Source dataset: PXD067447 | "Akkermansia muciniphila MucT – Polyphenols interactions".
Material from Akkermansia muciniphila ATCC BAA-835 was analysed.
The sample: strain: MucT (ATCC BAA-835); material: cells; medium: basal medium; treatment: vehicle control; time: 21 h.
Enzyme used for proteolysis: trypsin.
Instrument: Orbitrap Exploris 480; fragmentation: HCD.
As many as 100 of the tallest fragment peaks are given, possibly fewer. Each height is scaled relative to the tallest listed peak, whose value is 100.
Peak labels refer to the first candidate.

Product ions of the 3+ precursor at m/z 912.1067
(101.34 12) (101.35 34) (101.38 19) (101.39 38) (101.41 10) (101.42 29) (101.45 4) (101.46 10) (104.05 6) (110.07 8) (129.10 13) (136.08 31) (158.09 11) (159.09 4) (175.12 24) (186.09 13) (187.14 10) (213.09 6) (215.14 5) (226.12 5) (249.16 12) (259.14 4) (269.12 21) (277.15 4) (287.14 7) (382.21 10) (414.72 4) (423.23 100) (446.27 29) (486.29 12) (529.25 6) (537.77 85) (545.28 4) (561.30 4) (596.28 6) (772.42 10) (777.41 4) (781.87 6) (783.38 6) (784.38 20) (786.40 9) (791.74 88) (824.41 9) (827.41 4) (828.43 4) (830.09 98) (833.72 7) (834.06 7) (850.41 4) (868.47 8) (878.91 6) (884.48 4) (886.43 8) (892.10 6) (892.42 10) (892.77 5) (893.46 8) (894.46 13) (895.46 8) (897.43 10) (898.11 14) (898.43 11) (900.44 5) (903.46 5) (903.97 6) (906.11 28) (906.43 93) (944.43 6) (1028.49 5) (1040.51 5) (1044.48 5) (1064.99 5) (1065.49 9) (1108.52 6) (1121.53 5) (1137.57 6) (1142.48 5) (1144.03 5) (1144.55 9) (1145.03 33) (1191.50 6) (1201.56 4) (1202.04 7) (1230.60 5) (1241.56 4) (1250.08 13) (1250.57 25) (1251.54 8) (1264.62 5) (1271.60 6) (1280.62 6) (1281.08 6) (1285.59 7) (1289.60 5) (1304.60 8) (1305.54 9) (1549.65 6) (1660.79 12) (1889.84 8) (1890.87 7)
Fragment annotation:
y1 +R 175.12
y4 +AVT 446.27
y5 +D 561.30
y7++ +QR 423.23
y9++ +ND 537.77
y13++ 772.42
y15++ +LE 893.46
y20+++ 791.74
y21+++ +D 830.09
b10 1191.50
b11 +I 1304.60
b14 +KLD 1660.79
b16 +ND 1889.84
b19++ +QRD 1145.03
b22++ +AVT 1280.62
y1-NH3 158.09
y2-NH3 259.14
y7-NH3 828.43
y7-NH3++ 414.72
y9-NH3++ 529.25
y11-NH3 1285.59
y15-H2O++ 884.48
b15-H2O++ 878.91
b22-H2O++ 1271.60
p-H2O+++ 906.11
p-NH3+++ 906.43
immonium M 104.05
immonium W 159.09
Proposed sequence: MDDGGWMRLEIKLDNDQRDAVTR - 90%
PTMs: none
Calculated monoisotopic mass: 2733.2963 Da
Precursor error: +0.7 ppm
Bonds covered: 10 of 22
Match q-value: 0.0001
Protein match: Non-specific serine/threonine protein kinase (Amuc_1769, B2UMN1)
Position in protein: 618-640
Protein's organism: Akkermansia muciniphila
Order taken from the database: M1-D2, G4-R8, L9-E10, K12-D14, N15-D16, Q17-R18, A20-T22